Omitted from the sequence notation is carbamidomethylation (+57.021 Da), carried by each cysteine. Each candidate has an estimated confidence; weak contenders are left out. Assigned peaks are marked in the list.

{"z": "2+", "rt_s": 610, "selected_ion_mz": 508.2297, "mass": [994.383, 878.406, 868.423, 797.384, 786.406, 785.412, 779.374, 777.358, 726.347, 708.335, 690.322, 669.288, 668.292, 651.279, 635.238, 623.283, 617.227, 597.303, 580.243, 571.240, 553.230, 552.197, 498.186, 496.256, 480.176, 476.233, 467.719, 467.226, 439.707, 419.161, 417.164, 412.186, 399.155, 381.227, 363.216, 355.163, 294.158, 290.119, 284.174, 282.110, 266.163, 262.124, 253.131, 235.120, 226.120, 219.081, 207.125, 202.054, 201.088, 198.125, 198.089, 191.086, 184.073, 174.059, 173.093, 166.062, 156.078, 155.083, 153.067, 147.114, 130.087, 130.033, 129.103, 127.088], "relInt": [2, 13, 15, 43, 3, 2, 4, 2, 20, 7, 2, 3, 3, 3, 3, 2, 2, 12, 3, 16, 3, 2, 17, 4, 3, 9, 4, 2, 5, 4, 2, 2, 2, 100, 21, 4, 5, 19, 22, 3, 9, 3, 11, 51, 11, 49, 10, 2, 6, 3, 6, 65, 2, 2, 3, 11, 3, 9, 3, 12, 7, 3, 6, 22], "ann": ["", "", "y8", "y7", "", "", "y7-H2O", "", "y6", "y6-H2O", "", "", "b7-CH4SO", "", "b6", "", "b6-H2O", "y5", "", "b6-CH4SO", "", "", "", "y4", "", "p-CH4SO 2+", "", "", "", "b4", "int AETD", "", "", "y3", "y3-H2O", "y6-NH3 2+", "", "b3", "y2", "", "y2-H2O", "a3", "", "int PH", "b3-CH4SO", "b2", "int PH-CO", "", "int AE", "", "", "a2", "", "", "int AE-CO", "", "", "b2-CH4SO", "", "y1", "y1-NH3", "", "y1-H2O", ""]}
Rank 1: M(+15.99)AAETDPHK (secure, 99%)
Mods: oxidation on M1 | Molecular formula: C41H66N12O16S | Monoisotopic mass: 1014.4440 Da | Error: +0.8 ppm | Explained intensity: 78% | Residues the ladder does not order: none

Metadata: The peptides result from digestion with trypsin. Peptides were fragmented with HCD and the spectra were recorded on Orbitrap Exploris 480.